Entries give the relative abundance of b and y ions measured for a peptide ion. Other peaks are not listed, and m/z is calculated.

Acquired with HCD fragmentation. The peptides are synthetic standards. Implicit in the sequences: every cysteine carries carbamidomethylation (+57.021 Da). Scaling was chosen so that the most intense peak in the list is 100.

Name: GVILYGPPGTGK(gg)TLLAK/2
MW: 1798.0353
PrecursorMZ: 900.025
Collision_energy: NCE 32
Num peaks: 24
147.113 6 y1
157.097 8 b2
218.150 11 y2
270.181 100 b3
331.234 7 y3
383.265 25 b4
444.318 4 y4
545.366 7 y5
550.327 13 y10²⁺
598.854 69 y11²⁺
603.350 4 b6
627.364 14 y12²⁺
708.896 5 y13²⁺
765.438 2 y14²⁺
787.504 2 y6
821.980 1 y15²⁺
844.525 11 y7
945.573 6 y8
1002.594 13 y9
1099.647 42 y10
1196.700 82 y11
1253.721 78 y12
1416.785 28 y13
1529.869 6 y14

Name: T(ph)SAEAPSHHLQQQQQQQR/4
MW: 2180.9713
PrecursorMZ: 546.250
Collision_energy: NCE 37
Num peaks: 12
175.119 51 y1
303.178 33 y2
371.157 13 b10³⁺
431.236 63 y3
559.295 100 y4
687.353 61 y5
729.869 12 y11²⁺
773.385 17 y12²⁺
815.412 30 y6
821.911 32 y13²⁺
857.430 18 y14²⁺
943.470 17 y7

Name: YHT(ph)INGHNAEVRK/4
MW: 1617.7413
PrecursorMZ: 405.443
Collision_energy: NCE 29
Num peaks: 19
147.113 26 y1
201.645 43 y3²⁺
285.159 20 y7³⁺
301.130 100 b2
303.214 16 y2
304.167 7 y8³⁺
358.706 16 y6²⁺
402.282 35 y3
427.236 33 y7²⁺
455.746 34 y8²⁺
482.144 12 b3
485.900 15 y12³⁺
509.201 8 b8²⁺
512.768 59 y9²⁺
531.325 24 y4
544.719 7 b9²⁺
569.310 28 y10²⁺
602.362 30 y5
716.405 48 y6

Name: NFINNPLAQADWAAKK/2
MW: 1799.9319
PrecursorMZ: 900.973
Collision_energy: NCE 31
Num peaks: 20
147.113 11 y1
262.119 69 b2
275.208 8 y2
346.245 11 y3
375.203 50 b3
417.282 11 y4
489.246 11 b4
599.833 14 y11²⁺
603.361 22 y5
656.854 11 y12²⁺
713.875 3 y13²⁺
718.388 14 y6
770.418 17 y14²⁺
789.425 22 y7
917.484 25 y8
988.521 36 y9
1101.605 17 y10
1198.658 100 y11
1312.701 25 y12
1426.744 28 y13

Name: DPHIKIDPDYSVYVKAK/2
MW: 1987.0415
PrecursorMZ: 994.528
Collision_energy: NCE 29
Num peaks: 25
147.113 2 y1
218.150 4 y2
346.245 11 y3
350.146 21 b3
445.313 5 y4
463.230 11 b4
591.325 2 b5
608.377 7 y5
641.309 3 b11²⁺
690.843 4 b12²⁺
704.409 17 b6
763.417 4 y13²⁺
772.375 3 b13²⁺
819.436 7 b7
819.959 7 y14²⁺
821.909 2 b14²⁺
888.488 40 y15²⁺
916.489 3 b8
921.475 5 b16²⁺
937.015 100 y16²⁺
957.540 6 y8
1169.620 25 y10
1284.647 7 y11
1397.731 7 y12
1525.826 6 y13

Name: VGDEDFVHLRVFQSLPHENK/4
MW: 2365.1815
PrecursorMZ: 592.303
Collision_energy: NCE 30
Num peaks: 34
147.113 2 y1
157.097 10 b2
261.156 9 y2
272.124 5 b3
312.659 8 y5²⁺
390.198 3 y3
506.740 1 b9²⁺
514.928 1 b13³⁺
516.194 1 b5
527.257 2 y4
535.627 5 y13³⁺
543.939 1 b14³⁺
550.280 1 y9²⁺
568.650 3 y14³⁺
584.791 3 b10²⁺
617.672 5 y15³⁺
624.310 25 y5
656.015 11 y16³⁺
663.262 3 b6
677.865 5 y11²⁺
699.029 13 y17³⁺
734.407 9 y12²⁺
737.371 27 y18³⁺
756.378 100 y19³⁺
771.889 2 b13²⁺
802.936 25 y13²⁺
815.405 6 b14²⁺
824.426 4 y7
852.471 11 y14²⁺
926.005 7 y15²⁺
952.485 2 y8
983.518 7 y16²⁺
1048.040 1 y17²⁺
1099.553 1 y9

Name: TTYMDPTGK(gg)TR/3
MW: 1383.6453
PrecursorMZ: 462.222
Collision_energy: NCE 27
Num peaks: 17
203.103 44 b2
259.656 3 y3²⁺
276.167 14 y2
288.167 6 y4²⁺
366.166 7 b3
387.217 100 y6²⁺
444.730 22 y7²⁺
497.206 3 b4
510.251 7 y8²⁺
518.305 11 y3
575.326 90 y4
591.782 19 y9²⁺
612.233 15 b5
676.374 38 y5
773.426 77 y6
888.453 47 y7
1019.494 12 y8

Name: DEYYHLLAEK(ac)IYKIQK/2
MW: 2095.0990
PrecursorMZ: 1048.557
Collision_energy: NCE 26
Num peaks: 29
245.077 6 b2
275.171 38 y2
388.255 46 y3
408.140 22 b3
516.350 32 y4
679.414 46 y5
708.262 77 b5
763.459 77 y12²⁺
792.498 18 y6
821.346 100 b6
844.990 45 y13²⁺
911.475 60 b14²⁺
926.522 41 y14²⁺
934.430 75 b7
962.603 21 y7
975.504 89 b15²⁺
991.043 40 y15²⁺
1005.468 30 b8
1091.646 35 y8
1134.510 27 b9
1162.683 81 y9
1275.767 99 y10
1304.616 34 b10
1388.851 52 y11
1417.700 42 b11
1525.910 23 y12
1580.763 29 b12
1708.858 25 b13
1821.942 10 b14